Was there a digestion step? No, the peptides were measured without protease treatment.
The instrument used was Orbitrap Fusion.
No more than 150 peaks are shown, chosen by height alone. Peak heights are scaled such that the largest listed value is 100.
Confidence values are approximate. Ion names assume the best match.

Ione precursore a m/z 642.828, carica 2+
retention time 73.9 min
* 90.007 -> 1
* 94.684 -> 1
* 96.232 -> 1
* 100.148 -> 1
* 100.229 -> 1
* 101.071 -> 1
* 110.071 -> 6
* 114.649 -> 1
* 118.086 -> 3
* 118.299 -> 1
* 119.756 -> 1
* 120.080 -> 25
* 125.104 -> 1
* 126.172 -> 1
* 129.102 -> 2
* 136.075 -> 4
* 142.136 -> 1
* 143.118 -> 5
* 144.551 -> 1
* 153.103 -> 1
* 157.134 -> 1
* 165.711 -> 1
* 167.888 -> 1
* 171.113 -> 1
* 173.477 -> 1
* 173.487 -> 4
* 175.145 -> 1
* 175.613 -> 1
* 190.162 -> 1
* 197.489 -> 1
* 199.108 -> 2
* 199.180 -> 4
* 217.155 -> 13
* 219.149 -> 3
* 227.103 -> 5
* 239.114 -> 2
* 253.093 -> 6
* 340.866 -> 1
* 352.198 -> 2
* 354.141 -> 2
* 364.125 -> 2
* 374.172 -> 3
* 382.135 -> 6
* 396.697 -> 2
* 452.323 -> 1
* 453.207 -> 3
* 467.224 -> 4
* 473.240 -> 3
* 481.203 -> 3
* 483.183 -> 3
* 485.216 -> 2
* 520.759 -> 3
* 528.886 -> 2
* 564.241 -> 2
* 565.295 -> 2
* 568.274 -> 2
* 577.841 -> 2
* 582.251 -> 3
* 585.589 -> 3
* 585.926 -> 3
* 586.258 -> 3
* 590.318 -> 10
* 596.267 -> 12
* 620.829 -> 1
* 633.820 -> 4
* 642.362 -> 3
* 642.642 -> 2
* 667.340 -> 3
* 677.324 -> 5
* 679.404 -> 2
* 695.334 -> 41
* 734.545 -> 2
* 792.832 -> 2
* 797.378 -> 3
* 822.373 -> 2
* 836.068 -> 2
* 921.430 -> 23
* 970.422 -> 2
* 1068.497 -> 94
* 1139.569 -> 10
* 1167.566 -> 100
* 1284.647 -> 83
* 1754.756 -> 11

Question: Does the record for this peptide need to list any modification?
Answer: Negative.

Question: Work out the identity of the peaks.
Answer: 118.086 = y1; 217.155 = y2; 590.318 = y5; 352.198 = b3; 467.224 = b4; 596.267 = b5; 695.334 = b6; 396.697 = b7(2+); 921.430 = b8; 1068.497 = b9; 1167.566 = b10; 677.324 = b6-18; 568.274 = a5; 667.340 = a6; 1139.569 = a10; 633.820 = parent-18(2+); 1284.647 = parent; 199.108 = int. PE-28; 227.103 = int. PE; 239.114 = int. TH; 253.093 = int. HD; 354.141 = int. THD; 364.125 = int. HDE-18; 374.172 = int. PEF; 382.135 = int. HDE; 473.240 = int. VPEF; 481.203 = int. HDEV; 483.183 = int. THDE; 110.071 = immonium H; 120.080 = immonium F

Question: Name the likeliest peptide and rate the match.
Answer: LTHDEVPEFVV
How sure: firm
Not ruled out: nothing close

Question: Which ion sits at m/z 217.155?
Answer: m/z: 217.155 | Ion: y2 | Description: the last 2 residues (VV), charge 1+